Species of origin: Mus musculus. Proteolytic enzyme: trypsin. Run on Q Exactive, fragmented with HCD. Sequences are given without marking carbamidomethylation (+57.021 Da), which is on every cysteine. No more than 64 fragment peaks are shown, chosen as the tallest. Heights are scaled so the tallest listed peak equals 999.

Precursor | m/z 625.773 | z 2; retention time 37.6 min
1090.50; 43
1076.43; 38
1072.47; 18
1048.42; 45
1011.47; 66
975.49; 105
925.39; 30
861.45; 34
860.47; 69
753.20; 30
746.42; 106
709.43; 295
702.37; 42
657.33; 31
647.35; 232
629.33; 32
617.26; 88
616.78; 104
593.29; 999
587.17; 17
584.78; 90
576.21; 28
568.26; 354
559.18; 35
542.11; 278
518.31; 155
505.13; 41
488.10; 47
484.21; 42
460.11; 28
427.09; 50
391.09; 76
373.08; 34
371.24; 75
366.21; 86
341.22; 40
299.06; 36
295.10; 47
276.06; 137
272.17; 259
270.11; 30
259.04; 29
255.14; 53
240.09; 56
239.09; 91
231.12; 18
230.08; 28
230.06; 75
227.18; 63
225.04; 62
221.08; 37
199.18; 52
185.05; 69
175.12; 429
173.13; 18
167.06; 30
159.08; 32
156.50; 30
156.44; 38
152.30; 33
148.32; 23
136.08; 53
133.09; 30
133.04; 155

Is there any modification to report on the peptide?
No, none to report.

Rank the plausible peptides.
  CDDNVEFVPR [99%]

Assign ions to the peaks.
{"133.04": "a1", "175.12": "y1", "255.14": "y2-NH3", "272.17": "y2", "276.06": "b2", "371.24": "y3", "373.08": "b3-H2O", "391.09": "b3", "488.10": "b4-NH3", "505.13": "b4", "518.31": "y4", "587.17": "b5-NH3", "616.78": "p-H2O++", "617.26": "p-NH3++", "629.33": "y5-H2O", "647.35": "y5", "746.42": "y6", "860.47": "y7", "975.49": "y8", "1076.43": "b9", "1090.50": "y9"}